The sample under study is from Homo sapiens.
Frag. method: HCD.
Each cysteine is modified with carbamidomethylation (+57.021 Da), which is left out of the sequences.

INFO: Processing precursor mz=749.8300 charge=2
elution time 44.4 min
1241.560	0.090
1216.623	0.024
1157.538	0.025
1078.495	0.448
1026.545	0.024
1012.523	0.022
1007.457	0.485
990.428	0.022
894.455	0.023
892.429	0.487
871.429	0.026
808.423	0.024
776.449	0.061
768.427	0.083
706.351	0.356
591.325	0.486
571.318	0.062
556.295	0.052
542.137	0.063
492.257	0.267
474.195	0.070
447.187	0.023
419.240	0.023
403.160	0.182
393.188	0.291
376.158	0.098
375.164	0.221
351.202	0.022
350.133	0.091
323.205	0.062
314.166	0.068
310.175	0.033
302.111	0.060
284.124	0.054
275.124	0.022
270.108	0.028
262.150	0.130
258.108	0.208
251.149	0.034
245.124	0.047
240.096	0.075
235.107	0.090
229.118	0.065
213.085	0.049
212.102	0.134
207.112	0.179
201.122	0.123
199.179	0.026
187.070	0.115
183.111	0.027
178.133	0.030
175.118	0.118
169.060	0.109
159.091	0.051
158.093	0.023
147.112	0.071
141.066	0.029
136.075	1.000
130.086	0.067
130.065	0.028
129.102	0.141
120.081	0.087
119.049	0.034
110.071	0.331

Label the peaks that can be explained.
136.075: imm(Y) | 158.093: y1-NH3 | 159.091: imm(W) | 169.060: b2-H2O | 175.118: y1 | 187.070: b2 | 207.112: int. AY-CO | 235.107: int. AY | 240.096: b3-H2O | 245.124: y2-NH3 | 258.108: b3 | 262.150: y2 | 302.111: int. DW | 350.133: int. YAD | 393.188: y3 | 403.160: b4-H2O | 474.195: b5-H2O | 492.257: y4 | 591.325: y5 | 706.351: y6 | 892.429: y7 | 990.428: y8-NH3 | 1007.457: y8 | 1078.495: y9 | 1241.560: y10

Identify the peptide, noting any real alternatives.
* EGAYADWDVVMSR (99%)

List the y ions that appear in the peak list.
y1, y2, y3, y4, y5, y6, y7, y8, y9 and y10.

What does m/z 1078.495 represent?
The peak at m/z 1078.495 belongs to y9, i.e. the last 9 residues (ADWDVVMSR), charge 1+.